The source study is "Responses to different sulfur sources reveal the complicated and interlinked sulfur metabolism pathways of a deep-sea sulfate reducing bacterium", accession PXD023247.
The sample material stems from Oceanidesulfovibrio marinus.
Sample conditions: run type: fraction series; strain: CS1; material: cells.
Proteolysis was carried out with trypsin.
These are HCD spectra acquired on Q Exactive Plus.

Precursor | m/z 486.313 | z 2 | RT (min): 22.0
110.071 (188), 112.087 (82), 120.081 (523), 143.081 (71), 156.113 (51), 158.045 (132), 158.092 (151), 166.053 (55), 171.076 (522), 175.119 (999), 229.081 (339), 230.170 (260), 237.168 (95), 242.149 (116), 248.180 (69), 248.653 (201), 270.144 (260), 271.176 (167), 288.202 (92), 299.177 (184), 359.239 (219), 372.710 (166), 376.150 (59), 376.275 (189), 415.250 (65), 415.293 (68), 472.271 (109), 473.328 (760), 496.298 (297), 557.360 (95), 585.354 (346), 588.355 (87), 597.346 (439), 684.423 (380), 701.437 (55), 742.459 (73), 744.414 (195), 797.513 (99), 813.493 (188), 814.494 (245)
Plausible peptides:
#1 [+229.1629]-GQGIVLR: firm, 98%
PTMs: a TMT 6/10/11-plex tag on the N-terminus
Calculated monoisotopic mass: 970.6127 Da
Intensity explained: 33%
Bond coverage: 5 of 6
Precursor neutral mass: 970.611 Da
What each peak is: 112.087 -> immonium R-NH3; 158.092 -> y1-NH3; 175.119 -> y1; 230.170 -> cleaved tag; 271.176 -> y2-NH3; 288.202 -> y2; 415.250 -> b2; 472.271 -> b3; 557.360 -> a4; 585.354 -> b4; 684.423 -> b5; 797.513 -> b6